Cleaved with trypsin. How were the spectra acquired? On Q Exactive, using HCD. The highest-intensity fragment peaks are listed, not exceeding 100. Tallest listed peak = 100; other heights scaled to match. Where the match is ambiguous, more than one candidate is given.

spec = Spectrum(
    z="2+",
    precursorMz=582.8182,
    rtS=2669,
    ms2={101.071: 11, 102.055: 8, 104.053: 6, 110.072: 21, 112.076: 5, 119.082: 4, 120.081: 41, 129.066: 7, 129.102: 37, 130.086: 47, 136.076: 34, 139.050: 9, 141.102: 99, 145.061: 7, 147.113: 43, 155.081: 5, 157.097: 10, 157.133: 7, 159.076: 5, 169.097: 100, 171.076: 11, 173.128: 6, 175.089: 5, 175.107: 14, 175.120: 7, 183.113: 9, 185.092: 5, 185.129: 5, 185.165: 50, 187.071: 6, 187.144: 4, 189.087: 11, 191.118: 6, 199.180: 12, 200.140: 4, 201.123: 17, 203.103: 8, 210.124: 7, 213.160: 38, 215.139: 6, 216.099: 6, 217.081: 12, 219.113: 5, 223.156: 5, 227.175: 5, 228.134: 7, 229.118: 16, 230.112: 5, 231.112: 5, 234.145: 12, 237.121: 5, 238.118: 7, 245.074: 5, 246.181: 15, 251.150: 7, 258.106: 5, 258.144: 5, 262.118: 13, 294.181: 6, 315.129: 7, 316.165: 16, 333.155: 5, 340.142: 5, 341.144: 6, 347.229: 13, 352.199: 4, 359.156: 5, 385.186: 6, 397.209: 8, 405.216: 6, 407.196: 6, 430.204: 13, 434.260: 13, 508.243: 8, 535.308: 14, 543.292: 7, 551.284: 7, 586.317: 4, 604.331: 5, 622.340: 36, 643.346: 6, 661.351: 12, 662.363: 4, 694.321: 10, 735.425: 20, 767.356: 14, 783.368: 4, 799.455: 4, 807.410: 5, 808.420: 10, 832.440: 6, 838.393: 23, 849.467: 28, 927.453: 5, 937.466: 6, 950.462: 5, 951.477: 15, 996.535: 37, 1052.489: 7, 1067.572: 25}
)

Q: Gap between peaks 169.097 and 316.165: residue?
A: The gap amounts to 147.068; the matching residue is phenylalanine (F) at residue mass 147.068.

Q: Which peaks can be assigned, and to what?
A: 147.113 -> y1, 246.181 -> y2, 347.229 -> y3, 434.260 -> y4, 535.308 -> y5, 622.340 -> y6, 735.425 -> y7, 849.467 -> y8, 996.535 -> y9, 1067.572 -> y10, 169.097 -> b2, 316.165 -> b3, 430.204 -> b4, 543.292 -> b5, 129.102 -> y1-H2O, 130.086 -> y1-NH3, 604.331 -> y6-H2O, 832.440 -> y8-NH3, 141.102 -> a2, 171.076 -> int ST-H2O, 173.128 -> int LS-CO, 183.113 -> int LS-H2O, 189.087 -> int ST, 191.118 -> int AF-CO, 200.140 -> int NL-CO, 201.123 -> int LS, 219.113 -> int AF, 228.134 -> int NL, 262.118 -> int FN, 333.155 -> int AFN, 120.081 -> imm. F

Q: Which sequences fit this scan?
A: PAFNLSTSTVK
P(correct): 99%